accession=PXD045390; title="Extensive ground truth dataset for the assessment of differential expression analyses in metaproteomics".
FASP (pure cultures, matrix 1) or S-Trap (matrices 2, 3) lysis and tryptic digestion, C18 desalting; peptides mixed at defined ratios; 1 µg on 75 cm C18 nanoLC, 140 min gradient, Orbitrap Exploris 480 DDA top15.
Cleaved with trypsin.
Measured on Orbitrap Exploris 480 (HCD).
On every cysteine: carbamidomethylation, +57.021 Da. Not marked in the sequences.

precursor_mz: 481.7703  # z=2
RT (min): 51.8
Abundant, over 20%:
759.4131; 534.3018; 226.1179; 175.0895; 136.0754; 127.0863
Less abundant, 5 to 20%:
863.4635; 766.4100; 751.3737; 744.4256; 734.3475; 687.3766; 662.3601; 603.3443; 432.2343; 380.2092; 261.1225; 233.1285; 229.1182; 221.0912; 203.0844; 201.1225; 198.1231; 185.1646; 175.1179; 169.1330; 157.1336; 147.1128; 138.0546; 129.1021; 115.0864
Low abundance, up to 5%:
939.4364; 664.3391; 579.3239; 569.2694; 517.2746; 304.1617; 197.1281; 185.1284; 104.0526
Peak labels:
129.1021,y1-18
136.0754,imm. Y
147.1128,y1
169.1330,a2
197.1281,b2
432.2343,y7^2
603.3443,y5
766.4100,y6
863.4635,y7
Peptide candidates:
1) VPYLQTNK: almost certain
Modified residues: none
Molecular formula: C44H71N11O13
Matched intensity: 17%
Backbone bonds with an ion: 4 of 7
Observed mass: 961.526 Da